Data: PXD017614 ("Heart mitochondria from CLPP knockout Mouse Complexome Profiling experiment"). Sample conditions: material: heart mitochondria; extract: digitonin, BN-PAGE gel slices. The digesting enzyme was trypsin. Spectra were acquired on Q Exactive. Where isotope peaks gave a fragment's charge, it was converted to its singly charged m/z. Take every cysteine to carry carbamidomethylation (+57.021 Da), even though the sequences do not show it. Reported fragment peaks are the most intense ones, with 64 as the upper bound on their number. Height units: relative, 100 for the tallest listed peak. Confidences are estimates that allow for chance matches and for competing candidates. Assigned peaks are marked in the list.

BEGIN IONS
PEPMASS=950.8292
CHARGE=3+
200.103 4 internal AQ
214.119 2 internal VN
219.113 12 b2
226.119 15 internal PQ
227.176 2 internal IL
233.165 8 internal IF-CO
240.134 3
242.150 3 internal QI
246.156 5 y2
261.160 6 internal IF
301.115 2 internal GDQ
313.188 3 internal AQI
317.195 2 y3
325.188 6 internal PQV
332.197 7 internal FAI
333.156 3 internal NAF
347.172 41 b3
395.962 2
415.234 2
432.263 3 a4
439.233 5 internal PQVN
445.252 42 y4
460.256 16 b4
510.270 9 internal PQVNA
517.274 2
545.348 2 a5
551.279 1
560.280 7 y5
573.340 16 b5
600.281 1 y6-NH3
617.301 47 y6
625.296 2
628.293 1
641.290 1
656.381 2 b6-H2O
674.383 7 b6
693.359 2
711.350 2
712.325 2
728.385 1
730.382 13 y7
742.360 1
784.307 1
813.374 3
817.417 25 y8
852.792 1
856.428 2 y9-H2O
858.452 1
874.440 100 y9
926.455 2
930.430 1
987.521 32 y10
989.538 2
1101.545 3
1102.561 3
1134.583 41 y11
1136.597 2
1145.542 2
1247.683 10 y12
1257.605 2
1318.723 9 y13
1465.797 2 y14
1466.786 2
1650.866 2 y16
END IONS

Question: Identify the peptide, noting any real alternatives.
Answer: FAQILTSDPQVNAFAIFIGSLGDQAAR
Confidence in the match: near certain

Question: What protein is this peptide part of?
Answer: von Willebrand factor A domain-containing protein 8 (Vwa8, Q8CC88), residues 1844 to 1870.

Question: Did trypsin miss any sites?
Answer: No missed cleavages.

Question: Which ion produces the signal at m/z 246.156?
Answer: The ion y2 gives the peak at m/z 246.156; it corresponds to the last 2 residues (AR), charge 1+.